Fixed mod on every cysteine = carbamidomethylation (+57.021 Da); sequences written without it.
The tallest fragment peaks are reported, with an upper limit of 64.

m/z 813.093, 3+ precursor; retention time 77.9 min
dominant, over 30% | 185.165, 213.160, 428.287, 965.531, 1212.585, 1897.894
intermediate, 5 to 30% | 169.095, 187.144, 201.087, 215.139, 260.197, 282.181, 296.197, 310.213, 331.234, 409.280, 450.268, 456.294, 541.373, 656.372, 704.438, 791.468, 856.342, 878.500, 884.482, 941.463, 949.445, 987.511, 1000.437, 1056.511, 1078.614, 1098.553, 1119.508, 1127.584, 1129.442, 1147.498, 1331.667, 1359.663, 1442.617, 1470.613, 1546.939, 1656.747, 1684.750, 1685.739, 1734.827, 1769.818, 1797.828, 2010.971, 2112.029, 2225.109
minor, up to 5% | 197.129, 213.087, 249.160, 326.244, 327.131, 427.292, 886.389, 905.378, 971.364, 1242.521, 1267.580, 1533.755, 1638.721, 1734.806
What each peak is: y4 (428.287), a2 (185.165), b2 (213.160), y9 (965.531), b11 (1212.585), y17 (1897.894), a12 (1331.667), y20 (2225.109), y8 (878.500), y18 (2010.971), y2 (260.197), internal LPA (282.181), b10 (1098.553), y19^2 (1056.511), internal LT-28 (187.144), internal LT (215.139), y7 (791.468), b4-18 (409.280), y16 (1734.827), y5 (541.373), b12 (1359.663), y19 (2112.029), y10 (1078.614), y6 (704.438), y3 (331.234), y17^2 (949.445), b3 (326.244), b4 (427.292), internal LT-18 (197.129), y14 (1533.755)
Leading candidate: VLLTIYNSGDNFLSSSYLPALK with a sodium ion in place of a proton (+21.982 Da) (unlocalised), probability 0.90
Observed mass: 2436.257 Da

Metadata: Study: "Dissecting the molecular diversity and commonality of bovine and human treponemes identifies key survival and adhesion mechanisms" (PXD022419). Sample conditions: organism: Treponema phagedenis; material: cell pellet. The protease used was trypsin. Instrument of acquisition: Q Exactive.